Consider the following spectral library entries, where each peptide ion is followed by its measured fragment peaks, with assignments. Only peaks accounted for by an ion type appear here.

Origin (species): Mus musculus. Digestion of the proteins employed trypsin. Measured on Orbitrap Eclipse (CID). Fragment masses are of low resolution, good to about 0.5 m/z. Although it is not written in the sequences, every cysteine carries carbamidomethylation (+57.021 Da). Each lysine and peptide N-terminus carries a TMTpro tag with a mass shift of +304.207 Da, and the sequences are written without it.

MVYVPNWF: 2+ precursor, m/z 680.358
797.47 100 (b4); 563.37 71 (y4); 1008.66 16 (b6); 662.40 10 (y5); 798.58 8 (b4 M+1); 564.21 7 (y4 M+1); 698.29 6 (b3); 352.07 4 (y2);
535.29 3 (b2); 808.42 2 (y6-NH3); 699.10 2 (b3 M+1)
Conf.: high

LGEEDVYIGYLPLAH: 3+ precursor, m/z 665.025
770.53 100 (y7); 555.90 88 (b7++); 612.50 85 (b8++); 779.01 78 (b11++); 640.92 63 (b9++); 437.38 55 (y4); 722.44 45 (b10++); 713.59 40 (y6 or b10-H2O++);
947.53 39 (b6); 883.71 33 (y8); 1110.61 25 (b7); 474.35 18 (b6++); 523.77 17 (y9++); 550.41 17 (y5); 848.52 11 (b5); 1046.67 11 (y9);
604.54 11 (b3); 442.52 8 (y8++); 424.82 6 (b5++)
Conf.: high

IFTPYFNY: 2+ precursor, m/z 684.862
666.52 100 (b3); 926.53 73 (b5); 1073.56 72 (b6); 537.35 45 (a2); 703.39 40 (y5); 676.01 30 (parent-H2O++); 296.12 19 (y2); 565.43 16 (b2);
443.27 9 (y3); 426.25 9 (y3-NH3); 951.55 9 (y7); 804.47 7 (y6); 704.24 5 (y5 M+1); 648.57 5 (b3-H2O); 1074.48 5 (b6 M+1)
Conf.: high

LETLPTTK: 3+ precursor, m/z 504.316
375.89 100 (y4++); 761.57 99 (b4); 366.87 87 (y4-H2O++); 451.43 22 (y1); 522.00 17 (b7-H2O++); 762.60 15 (b4 M+1); 648.60 11 (b3); 372.33 10 (b4-H2O++);
750.71 9 (y4); 732.58 9 (y4-H2O); 381.38 9 (b4++); 530.99 8 (b7++); 480.54 7 (b6++); 552.65 6 (y2); 423.46 4 (y5-H2O++); 653.37 3 (y3);
429.93 3 (b5++); 733.52 2 (y4-H2O M+1)
Conf.: high